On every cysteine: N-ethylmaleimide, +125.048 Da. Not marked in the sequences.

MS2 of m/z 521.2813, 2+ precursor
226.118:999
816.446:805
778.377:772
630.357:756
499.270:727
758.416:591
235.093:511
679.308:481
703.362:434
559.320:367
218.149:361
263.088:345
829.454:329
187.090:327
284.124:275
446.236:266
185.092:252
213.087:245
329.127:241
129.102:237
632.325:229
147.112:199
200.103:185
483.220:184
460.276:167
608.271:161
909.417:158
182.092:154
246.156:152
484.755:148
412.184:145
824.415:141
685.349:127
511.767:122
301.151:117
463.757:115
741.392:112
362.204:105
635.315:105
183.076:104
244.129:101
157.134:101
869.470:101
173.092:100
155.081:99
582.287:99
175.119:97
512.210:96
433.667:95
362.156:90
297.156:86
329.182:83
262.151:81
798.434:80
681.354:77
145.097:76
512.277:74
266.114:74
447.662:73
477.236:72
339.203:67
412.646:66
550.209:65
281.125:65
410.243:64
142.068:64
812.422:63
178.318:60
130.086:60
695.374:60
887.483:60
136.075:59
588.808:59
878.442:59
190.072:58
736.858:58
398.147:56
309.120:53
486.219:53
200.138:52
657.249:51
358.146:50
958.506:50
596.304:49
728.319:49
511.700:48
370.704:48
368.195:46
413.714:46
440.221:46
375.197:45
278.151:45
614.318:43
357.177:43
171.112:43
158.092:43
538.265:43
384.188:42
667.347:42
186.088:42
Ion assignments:
| m/z | ion |
|---|---|
| 147.112 | y1+ |
| 218.149 | y2+ |
| 460.276 | y4+ |
| 632.325 | y6+ |
| 703.362 | y7+ |
| 816.446 | y8+ |
| 887.483 | y9+ |
| 155.081 | b2+ |
| 226.118 | b3+ |
| 339.203 | b4+ |
| 410.243 | b5+ |
| 582.287 | b7+ |
| 695.374 | b8+ |
| 824.415 | b9+ |
| 129.102 | y1-H2O+ |
| 130.086 | y1-NH3+ |
| 200.138 | y2-H2O+ |
| 329.182 | y3-H2O+ |
| 614.318 | y6-H2O+ |
| 685.349 | y7-H2O+ |
| 798.434 | y8-H2O+ |
| 869.470 | y9-H2O+ |
| 512.277 | p-H2O++ |
| 357.177 | int. IAGD |
Best match: T[Dehydrated]AAIAGDLEAK, probability 85%
Modifications: dehydration on T1
Precursor mass error: -2.1 ppm
Bonds covered: 8 of 10
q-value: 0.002
Precursor neutral mass: 1040.548 Da
Stretches of unproven order: T1-A2, G6-D7

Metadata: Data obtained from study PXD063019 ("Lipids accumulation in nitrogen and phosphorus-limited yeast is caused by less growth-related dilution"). Species in the dataset: Yarrowia lipolytica and Rhodotorula toruloides. Sample details: strain: IFO0880; material: cells; method: label-free data-dependent acquisition, Orbitrap Fusion Lumos. Digest: trypsin. The data were collected using HCD fragmentation.